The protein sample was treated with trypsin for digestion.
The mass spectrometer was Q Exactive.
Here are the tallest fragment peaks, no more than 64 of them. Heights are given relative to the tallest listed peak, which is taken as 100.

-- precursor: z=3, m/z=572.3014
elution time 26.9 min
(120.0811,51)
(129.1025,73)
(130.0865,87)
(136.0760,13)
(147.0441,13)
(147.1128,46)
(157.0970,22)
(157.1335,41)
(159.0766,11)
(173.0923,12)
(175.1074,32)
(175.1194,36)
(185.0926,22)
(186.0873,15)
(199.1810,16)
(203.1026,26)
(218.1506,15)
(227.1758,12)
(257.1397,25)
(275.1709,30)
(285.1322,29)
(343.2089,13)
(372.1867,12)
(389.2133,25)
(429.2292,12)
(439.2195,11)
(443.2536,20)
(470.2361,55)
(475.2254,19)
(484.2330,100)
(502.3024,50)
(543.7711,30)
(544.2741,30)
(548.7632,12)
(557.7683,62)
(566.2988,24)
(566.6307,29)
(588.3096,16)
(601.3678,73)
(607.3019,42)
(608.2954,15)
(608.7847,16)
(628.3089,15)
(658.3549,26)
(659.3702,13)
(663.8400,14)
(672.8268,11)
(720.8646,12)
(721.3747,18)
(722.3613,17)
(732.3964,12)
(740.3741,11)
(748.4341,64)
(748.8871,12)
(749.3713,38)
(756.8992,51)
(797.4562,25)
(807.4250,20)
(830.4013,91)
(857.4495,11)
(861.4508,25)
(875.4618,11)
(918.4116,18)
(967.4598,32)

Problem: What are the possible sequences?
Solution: TTAIRDGDHFVLNGAK - almost certain, 99%

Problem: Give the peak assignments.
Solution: Imm-F (120.08) | y1-H2O (129.10) | y1-NH3 (130.09) | y1 (147.11) | internal TA (173.09) | a2 (175.11) | b2-H2O (185.09) | b2 (203.10) | y2 (218.15) | internal HF-CO (257.14) | y3 (275.17) | internal HF (285.13) | y4-NH3 (372.19) | y4 (389.21) | y8++ (443.25) | b9-H2O++ (475.23) | b9++ (484.23) | y5 (502.30) | b10-H2O++ (548.76) | b10++ (557.77) | parent-H2O+++ (566.30) | parent-NH3+++ (566.63) | y6 (601.37) | b11++ (607.30) | b6 (658.35) | b12++ (663.84) | b13++ (720.86) | y13++ (721.37) | b14-H2O++ (740.37) | y7 (748.43) | b14++ (749.37) | y14++ (756.90) | y15++ (807.43) | b8 (830.40) | b9 (967.46)

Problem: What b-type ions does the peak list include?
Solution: b2, b6, b8, b9, b10, b11, b12, b13 and b14.